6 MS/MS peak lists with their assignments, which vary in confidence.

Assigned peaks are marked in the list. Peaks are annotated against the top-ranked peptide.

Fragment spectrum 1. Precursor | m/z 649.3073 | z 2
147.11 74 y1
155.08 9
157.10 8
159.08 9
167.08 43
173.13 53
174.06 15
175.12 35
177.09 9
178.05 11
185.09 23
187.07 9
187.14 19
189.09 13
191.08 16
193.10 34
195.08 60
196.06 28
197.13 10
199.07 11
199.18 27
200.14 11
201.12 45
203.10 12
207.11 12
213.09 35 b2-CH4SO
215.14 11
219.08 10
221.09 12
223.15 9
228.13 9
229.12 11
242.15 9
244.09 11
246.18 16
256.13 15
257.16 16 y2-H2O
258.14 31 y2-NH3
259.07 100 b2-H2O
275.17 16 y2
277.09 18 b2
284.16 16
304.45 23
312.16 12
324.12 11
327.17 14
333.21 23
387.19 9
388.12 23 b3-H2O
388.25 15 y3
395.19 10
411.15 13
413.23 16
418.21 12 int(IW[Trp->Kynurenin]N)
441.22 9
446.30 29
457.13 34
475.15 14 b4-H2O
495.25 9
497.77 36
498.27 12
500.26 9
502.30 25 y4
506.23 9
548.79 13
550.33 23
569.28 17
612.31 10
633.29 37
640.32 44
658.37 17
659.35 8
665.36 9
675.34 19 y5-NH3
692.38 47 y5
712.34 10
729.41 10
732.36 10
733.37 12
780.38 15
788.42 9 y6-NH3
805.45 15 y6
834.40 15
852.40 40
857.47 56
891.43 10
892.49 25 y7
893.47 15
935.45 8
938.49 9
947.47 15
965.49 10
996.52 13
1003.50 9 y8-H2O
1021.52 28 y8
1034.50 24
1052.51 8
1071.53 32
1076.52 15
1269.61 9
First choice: EM[Oxidation]ESIW[Trp->Kynurenin]NLQK
Probability correct: 90%
Alternatives: none
Molecular formula: C55H88N14O20S; Precursor error: -1.5 ppm; Source protein: FMR1-interacting protein NUFIP2 (NUFIP2, Q7Z417); Species: Homo sapiens

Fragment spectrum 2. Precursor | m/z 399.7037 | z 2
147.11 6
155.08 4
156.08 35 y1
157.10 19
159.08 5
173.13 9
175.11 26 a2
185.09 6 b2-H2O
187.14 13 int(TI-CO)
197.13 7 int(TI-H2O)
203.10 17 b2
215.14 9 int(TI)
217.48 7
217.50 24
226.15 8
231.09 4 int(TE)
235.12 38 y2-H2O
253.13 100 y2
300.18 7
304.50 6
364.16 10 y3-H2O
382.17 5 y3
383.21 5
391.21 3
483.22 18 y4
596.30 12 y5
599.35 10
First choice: TTITEPH
Probability correct: 99%
Alternatives: none
Molecular formula: C34H55N9O13; Precursor error: +1.1 ppm; Source protein: Pre-mRNA-processing-splicing factor 8 (PRPF8, Q6P2Q9); Species: Homo sapiens; Specificity: one end was not made by the enzyme

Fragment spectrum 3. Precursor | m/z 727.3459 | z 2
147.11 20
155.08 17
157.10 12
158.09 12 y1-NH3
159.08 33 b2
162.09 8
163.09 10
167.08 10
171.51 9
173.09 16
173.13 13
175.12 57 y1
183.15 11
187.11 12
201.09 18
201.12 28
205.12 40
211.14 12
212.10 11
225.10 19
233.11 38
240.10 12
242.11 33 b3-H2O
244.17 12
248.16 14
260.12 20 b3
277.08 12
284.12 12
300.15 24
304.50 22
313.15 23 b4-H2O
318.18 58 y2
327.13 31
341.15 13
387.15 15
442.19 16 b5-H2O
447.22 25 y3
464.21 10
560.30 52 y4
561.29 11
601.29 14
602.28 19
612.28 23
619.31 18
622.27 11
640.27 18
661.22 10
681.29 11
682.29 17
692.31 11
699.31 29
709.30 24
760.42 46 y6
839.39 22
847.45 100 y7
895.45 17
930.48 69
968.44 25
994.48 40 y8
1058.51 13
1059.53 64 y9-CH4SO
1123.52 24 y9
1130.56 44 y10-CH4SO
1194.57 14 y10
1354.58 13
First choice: TGTAEM[Oxidation]SSILEE[Methyl]R
Probability correct: 85%
Alternatives: none
Molecular formula: C58H100N16O25S; Precursor error: +0.4 ppm; Source protein: ATP synthase F(1) complex subunit alpha, mitochondrial (ATP5F1A, P25705); Species: Homo sapiens

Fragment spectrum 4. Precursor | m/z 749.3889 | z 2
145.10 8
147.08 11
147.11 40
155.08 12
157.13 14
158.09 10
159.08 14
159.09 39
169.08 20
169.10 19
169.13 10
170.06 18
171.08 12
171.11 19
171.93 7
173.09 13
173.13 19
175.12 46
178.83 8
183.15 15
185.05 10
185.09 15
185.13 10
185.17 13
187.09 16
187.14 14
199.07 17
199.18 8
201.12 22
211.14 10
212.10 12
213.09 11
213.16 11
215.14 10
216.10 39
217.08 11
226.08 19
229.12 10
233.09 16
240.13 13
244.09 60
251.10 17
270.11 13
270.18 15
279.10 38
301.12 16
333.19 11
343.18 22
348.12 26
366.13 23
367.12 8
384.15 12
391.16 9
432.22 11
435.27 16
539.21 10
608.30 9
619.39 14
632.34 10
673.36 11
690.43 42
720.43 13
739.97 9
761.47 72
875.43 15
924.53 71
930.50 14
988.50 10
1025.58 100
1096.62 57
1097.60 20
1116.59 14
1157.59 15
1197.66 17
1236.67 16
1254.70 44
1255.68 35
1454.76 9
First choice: not identified

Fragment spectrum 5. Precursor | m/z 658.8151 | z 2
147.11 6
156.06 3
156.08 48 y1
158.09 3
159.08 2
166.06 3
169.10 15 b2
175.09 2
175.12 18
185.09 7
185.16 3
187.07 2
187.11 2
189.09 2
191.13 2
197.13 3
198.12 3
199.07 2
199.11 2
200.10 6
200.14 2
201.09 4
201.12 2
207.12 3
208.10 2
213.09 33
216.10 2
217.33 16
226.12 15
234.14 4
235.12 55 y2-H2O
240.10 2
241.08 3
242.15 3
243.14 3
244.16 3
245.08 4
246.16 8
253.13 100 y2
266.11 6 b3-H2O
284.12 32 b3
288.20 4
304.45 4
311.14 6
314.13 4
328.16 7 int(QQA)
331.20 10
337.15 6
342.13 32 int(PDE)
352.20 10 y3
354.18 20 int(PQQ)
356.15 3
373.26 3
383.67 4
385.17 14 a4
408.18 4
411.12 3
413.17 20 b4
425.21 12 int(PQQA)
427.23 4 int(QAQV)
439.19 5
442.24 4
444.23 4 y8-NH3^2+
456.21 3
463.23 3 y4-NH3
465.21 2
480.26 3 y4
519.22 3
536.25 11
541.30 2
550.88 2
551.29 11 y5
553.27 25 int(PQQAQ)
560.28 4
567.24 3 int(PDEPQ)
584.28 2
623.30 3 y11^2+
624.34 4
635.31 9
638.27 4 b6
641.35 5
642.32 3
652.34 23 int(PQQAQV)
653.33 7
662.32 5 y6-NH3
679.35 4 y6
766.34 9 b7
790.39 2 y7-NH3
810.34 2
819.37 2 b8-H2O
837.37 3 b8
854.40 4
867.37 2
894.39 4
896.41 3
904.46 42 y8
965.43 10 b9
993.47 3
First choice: APDEPQQAQVPH
Probability correct: 99%
Alternatives: none
Molecular formula: C56H85N17O20; Precursor error: -0.0 ppm; Source protein: Mitotic interactor and substrate of PLK1 (MISP, Q8IVT2); Species: Homo sapiens; Specificity: one end was not made by the enzyme

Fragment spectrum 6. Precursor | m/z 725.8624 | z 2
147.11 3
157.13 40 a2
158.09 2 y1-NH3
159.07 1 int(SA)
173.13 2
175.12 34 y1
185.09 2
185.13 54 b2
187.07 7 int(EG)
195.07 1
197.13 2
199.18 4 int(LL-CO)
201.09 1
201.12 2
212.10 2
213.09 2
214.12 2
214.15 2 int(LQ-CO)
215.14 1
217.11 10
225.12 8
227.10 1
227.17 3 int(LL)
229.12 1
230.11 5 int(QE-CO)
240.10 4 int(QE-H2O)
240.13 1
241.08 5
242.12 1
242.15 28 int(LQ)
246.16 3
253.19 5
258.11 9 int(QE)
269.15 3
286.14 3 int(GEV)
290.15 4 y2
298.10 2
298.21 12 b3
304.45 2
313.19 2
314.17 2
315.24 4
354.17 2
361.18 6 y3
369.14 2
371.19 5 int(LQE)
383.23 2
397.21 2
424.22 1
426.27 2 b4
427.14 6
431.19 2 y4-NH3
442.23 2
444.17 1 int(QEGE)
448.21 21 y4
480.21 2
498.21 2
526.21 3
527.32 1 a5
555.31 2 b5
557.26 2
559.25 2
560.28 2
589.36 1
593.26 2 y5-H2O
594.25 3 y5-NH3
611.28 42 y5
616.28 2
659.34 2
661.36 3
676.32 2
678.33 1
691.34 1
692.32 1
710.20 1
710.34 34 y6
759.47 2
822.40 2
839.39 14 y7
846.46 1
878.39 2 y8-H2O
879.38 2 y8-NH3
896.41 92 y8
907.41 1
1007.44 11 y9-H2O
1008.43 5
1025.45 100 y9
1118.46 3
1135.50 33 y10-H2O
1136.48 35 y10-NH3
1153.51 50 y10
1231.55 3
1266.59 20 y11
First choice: ALLQEGEVYSADR
Probability correct: 99%
Alternatives: none
Molecular formula: C62H99N17O23; Precursor error: +0.2 ppm; Source protein: Pre-mRNA-processing-splicing factor 8 (PRPF8, Q6P2Q9); Species: Homo sapiens; Specificity: one end was not made by the enzyme

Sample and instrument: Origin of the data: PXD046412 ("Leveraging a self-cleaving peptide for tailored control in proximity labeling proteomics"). The sample originates from Homo sapiens. Digestion protease: trypsin. Which instrument? Q Exactive HF. Peaks come from MaxQuant's processed lists, in which most multiply charged fragments are given as 1+.